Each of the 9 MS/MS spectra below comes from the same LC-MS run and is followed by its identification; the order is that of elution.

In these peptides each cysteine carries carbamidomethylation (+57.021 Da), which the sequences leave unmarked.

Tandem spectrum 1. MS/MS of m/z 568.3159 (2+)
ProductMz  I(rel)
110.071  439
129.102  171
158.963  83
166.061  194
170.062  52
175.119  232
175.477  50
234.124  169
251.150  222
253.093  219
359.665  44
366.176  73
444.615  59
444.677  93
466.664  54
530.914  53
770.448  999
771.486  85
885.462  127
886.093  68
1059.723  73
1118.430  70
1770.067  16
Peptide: IHDPELQKR [probable]
Modified residues: none; Matched intensity: 60%; Order taken from the database: I1-H2, P4-K8
Interpreted peaks:
y1 175.12
y6 770.45
b2 251.15
b3 366.18
HD internal 253.09
imm(H) 110.07

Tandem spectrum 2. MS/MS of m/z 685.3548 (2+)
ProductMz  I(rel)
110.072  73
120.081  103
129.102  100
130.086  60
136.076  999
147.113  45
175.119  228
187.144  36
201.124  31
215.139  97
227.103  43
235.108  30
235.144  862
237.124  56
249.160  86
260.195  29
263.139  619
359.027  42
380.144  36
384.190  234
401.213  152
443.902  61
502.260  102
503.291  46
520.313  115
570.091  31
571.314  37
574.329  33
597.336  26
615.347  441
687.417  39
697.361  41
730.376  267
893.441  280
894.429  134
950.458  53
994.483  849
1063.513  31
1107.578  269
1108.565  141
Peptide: VYITYDITPER [secure]
Modified residues: none; Matched intensity: 80%; Order taken from the database: V1-Y2, P9-E10
Interpreted peaks:
y1 175.12
y3 401.21
y4 502.26
y5 615.35
y6 730.38
y7 893.44
y8 994.48
y9 1107.58
b2 263.14
y3-NH3 384.19
y5-H2O 597.34
a2 235.14
IT-CO internal 187.14
IT internal 215.14
PE internal 227.10
TYD internal 380.14
imm(Y) 136.08

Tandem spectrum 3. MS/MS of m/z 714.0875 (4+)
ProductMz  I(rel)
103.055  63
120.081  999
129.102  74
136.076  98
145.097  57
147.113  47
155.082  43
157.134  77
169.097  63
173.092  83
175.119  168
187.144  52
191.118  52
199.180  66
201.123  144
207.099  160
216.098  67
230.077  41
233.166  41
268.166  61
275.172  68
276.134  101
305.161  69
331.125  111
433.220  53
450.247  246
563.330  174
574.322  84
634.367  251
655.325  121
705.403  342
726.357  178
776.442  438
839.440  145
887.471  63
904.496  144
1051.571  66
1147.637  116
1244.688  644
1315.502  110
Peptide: ATINDGQYHPVDSSDMAFQAAAIGAFR [probable]
Modified residues: none; Matched intensity: 58%; Order taken from the database: A1-T2, I3-A17, G24-F26
Interpreted peaks:
y1 175.12
y4 450.25
y5 563.33
y6 634.37
y7 705.40
y8 776.44
y9 904.50
y10 1051.57
b2 173.09
y2-NH3 305.16
y4-NH3 433.22
y9-NH3 887.47
b2-H2O 155.08
b3-H2O 268.17
a2 145.10
ND internal 230.08
FQ internal 276.13
imm(F) 120.08
imm(Y) 136.08
Apparently also in the isolation window: TNDVAGDGTTTATVLAYSMVR, 3+, precursor 715.02. Ions: b2 216.10, b3 331.13, y5 655.33, y6 726.36, y7 839.44

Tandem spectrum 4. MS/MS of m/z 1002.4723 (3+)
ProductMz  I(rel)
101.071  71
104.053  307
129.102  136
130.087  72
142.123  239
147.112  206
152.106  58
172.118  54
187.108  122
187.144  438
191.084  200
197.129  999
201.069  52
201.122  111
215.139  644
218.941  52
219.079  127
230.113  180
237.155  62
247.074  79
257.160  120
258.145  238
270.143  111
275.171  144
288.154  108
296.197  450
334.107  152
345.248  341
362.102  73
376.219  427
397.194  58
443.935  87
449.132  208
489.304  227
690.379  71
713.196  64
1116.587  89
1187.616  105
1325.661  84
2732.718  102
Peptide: ITVSMDDMSSGAMQINHAVQEAAEITQK [probable]
Modified residues: none; Matched intensity: 83%; Order taken from the database: I1-T2, V3-H17, V19-E24
Interpreted peaks:
y1 147.11
y2 275.17
y3 376.22
y4 489.30
y10 1116.59
y11 1187.62
b2 215.14
y1-H2O 129.10
y1-NH3 130.09
y2-H2O 257.16
y2-NH3 258.15
b2-H2O 197.13
b3-H2O 296.20
a2 187.14
VS internal 187.11
SM-CO internal 191.08
SM-H2O internal 201.07
TV internal 201.12
SM internal 219.08
TQ internal 230.11
MD internal 247.07
TVS-H2O internal 270.14
TVS internal 288.15
SMD internal 334.11
MDD internal 362.10
SMDD internal 449.13
imm(Q) 101.07
imm(M) 104.05

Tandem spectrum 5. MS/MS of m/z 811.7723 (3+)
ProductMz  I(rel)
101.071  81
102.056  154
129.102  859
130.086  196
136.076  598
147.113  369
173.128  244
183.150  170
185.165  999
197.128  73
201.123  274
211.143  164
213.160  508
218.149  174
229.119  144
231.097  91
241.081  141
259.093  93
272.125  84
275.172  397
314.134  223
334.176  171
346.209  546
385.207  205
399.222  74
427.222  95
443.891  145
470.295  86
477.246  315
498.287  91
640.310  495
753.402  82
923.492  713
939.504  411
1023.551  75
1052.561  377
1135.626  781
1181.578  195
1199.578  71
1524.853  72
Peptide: IVGDLKPSEITVEELGLYMAGAK [secure]
Modified residues: none; Matched intensity: 89%; Order taken from the database: I1-V2, G3-D4, K6-E9, I10-V12, L15-G16
Interpreted peaks:
y1 147.11
y2 218.15
y3 275.17
y4 346.21
y5 477.25
y6 640.31
y7 753.40
y9 923.49
y10 1052.56
y11 1181.58
b2 213.16
b4 385.21
b5 498.29
b9 939.50
y1-H2O 129.10
y1-NH3 130.09
y2-NH3 201.12
b11-H2O 1135.63
a2 185.17
a5 470.30
DL internal 229.12
EE-CO internal 231.10
EE-H2O internal 241.08
EE internal 259.09
VGD internal 272.13
PSE internal 314.13
GLY internal 334.18
imm(E) 102.06
imm(Y) 136.08

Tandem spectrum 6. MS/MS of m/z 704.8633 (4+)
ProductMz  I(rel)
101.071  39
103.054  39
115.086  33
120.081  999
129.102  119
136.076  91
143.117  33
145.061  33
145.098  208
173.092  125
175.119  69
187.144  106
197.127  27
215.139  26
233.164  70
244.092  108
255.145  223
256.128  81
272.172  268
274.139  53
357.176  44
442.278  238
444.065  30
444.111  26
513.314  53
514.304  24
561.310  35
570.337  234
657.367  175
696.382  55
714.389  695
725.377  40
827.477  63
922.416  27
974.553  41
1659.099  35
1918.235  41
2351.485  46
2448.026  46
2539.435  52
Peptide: TATIDQLFNDYKFDAVFIGSGAGLPR [probable]
Modified residues: none; Matched intensity: 86%; Order taken from the database: T1-A2, I4-V16, G23-L24
Interpreted peaks:
y1 175.12
y2 272.17
y4 442.28
y5 513.31
y6 570.34
y7 657.37
y8 714.39
y9 827.48
y10 974.55
b2 173.09
b3 274.14
y2-NH3 255.15
y8-H2O 696.38
b3-H2O 256.13
b7-H2O 725.38
a2 145.10
GS internal 145.06
TI-CO internal 187.14
TI-H2O internal 197.13
TI internal 215.14
DQ internal 244.09
IDQ internal 357.18
imm(Q) 101.07
imm(F) 120.08
imm(Y) 136.08

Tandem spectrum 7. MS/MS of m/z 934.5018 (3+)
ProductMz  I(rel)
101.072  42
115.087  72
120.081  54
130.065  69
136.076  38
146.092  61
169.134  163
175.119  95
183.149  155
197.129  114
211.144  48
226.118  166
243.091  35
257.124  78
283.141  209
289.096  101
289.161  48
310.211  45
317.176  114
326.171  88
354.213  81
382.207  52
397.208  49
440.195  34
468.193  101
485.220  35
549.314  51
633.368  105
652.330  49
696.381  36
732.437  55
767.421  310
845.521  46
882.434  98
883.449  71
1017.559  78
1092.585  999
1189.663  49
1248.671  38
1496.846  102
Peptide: IGYGVVNWSSLEPPLTAGDIVPVYVR [probable]
Modified residues: none; Matched intensity: 13%; Order taken from the database: I1-E12, P13-L15, T16-A17, G18-D19, P22-V25
Interpreted peaks:
y1 175.12
y5 633.37
y6 732.44
y7 845.52
y9 1017.56
y11 1189.66
y14 1496.85
imm(Y) 136.08
Apparently also in the isolation window: QCPVIADNWEDPQGVPIDAFLFGGR, 3+, precursor 934.45. Ions: b2 289.10, y3 289.16, y5 549.31, y6 696.38, y7 767.42, y10 1092.59, y12 1248.67

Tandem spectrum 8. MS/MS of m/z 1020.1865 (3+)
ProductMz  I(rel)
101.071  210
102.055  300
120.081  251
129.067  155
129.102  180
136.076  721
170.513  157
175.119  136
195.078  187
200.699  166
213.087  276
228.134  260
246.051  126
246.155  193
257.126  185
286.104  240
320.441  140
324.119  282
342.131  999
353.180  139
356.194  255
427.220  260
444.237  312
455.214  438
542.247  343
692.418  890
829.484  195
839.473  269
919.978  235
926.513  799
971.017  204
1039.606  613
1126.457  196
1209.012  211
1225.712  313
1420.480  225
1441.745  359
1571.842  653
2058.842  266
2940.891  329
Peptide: (-17.03)-QTELSESYVQQIVETDSVISFPIHVAR [probable]
Modified residues: cyclisation to pyroglutamate on the N-terminus; Matched intensity: 62%; Order taken from the database: Q1-T2, E6-D16, S17-V18, S20-F21, P22-V25
Interpreted peaks:
y1 175.12
y2 246.16
y6 692.42
y8 926.51
y9 1039.61
y11 1225.71
b2 213.09
b3 342.13
b4 455.21
b5 542.25
b2-H2O 195.08
b3-H2O 324.12
a4 427.22
VQ internal 228.13
QQ internal 257.13
VQQ internal 356.19
imm(Q) 101.07
imm(E) 102.06
imm(F) 120.08
imm(Y) 136.08

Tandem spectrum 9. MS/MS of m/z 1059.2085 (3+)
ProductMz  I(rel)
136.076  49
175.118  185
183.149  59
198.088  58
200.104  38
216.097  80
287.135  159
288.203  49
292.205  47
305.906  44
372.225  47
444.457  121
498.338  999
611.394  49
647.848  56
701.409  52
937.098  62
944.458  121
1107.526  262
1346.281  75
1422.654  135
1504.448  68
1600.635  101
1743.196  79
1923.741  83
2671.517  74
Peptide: GSAAIGLAQIGDDATVSILSDLYEDSDPILR [probable]
Modified residues: none; Matched intensity: 66%; Order taken from the database: G1-A3, I5-L19, S20-L22, E24-D27, P28-I29
Interpreted peaks:
y1 175.12
y2 288.20
y4 498.34
y8 944.46
y9 1107.53
y12 1422.65
b3 216.10
b4 287.14
b3-H2O 198.09
imm(Y) 136.08

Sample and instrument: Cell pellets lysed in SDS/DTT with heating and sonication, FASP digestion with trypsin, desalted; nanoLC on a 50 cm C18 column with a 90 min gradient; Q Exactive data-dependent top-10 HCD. Sample details: material: cell pellet. The proteins underwent trypsin digestion. Data acquired on Q Exactive.